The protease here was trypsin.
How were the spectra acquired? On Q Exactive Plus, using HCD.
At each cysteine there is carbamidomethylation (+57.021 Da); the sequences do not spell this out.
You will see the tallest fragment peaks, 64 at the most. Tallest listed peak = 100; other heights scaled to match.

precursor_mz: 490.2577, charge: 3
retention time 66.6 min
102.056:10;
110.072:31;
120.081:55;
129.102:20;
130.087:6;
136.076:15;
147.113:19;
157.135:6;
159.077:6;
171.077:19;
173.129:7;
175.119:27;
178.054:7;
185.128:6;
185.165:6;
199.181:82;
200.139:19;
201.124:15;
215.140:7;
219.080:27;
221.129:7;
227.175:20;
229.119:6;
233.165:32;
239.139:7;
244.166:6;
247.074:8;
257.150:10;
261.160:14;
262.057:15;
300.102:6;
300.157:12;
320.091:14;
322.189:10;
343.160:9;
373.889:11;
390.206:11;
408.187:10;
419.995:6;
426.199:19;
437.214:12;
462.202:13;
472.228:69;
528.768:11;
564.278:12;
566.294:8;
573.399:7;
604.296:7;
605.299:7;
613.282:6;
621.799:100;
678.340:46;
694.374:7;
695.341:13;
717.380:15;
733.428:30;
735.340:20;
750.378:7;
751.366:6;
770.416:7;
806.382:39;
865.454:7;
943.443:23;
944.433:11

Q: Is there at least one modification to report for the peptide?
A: No modification to report.

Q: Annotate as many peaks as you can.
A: {"175.119": "y1 +R", "735.340": "y6", "806.382": "y7 +A", "943.443": "y8 +H", "472.228": "y8++", "528.768": "y9++ +I", "564.278": "y10++ +A", "621.799": "y11++ +D", "678.340": "y12++ +L", "227.175": "b2 +LL", "613.282": "y11-NH3++", "199.181": "a2", "157.135": "int(AI-CO)", "185.128": "int(AI)", "201.124": "int(LD-CO)", "215.140": "int(LT)", "229.119": "int(LD)", "300.157": "int(LDA)", "322.189": "int(AIH)", "437.214": "int(DAIH)", "102.056": "imm E", "110.072": "imm H"}

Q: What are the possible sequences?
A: LLDAIHACGLTER - high, 99%

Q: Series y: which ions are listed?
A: y1, y6, y7, y8, y9, y10, y11 and y12.